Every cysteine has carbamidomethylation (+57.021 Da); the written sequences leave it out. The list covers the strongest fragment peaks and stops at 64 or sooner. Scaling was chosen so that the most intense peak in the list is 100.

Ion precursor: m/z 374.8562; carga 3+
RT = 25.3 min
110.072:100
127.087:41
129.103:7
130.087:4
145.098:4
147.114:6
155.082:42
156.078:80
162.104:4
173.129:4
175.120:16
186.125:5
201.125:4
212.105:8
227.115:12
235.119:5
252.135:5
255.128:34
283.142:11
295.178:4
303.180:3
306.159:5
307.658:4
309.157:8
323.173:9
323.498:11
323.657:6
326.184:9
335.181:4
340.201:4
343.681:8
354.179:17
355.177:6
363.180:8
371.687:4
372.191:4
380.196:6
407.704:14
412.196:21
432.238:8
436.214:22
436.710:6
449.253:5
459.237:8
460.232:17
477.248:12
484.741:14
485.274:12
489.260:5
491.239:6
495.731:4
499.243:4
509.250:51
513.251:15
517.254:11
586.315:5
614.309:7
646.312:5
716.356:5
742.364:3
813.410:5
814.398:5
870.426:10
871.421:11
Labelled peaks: y1 = 156.078 | y2 = 227.115 | y4 = 355.177 | y5 = 412.196 | y6 = 509.250 | y6(2+) = 255.128 | y7 = 646.312 | y7(2+) = 323.657 | y9 = 814.398 | y9(2+) = 407.704 | y10 = 871.421 | y10(2+) = 436.214 | y11(2+) = 484.741 | y11(3+) = 323.498 | y12(2+) = 513.251 | b2 = 155.082 | b3 = 252.135 | b4 = 309.157 | b6 = 477.248 | b7 = 614.309 | b7(2+) = 307.658 | b6-18 = 459.237 | a2 = 127.087 | a6 = 449.253 | a7 = 586.315 | internal GPG = 212.105 | internal HP = 235.119 | internal PGGA = 283.142 | internal PAH = 306.159 | internal PGPA = 323.173 | internal PGGAA = 354.179 | internal GPAH = 363.180 | internal PGPAH = 460.232 | internal PAHPGG = 517.254 | imm. H = 110.072
Peptide matches: {"PGPGPAHPGGAAH": "99%"}
Monoisotopic mass: 1121.5366 Da
Explained intensity: 79%
Source protein: AT-rich interactive domain-containing protein 3A (ARID3A, Q99856)
Protein positions: 198-210
Organism: Homo sapiens
Measured neutral mass: 1121.547 Da

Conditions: Sample species: Homo sapiens. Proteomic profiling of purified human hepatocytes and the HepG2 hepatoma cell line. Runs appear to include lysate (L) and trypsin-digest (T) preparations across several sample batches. Experimental condition: method: Q Exactive, LC-MS/MS. Fragmentation technique: HCD.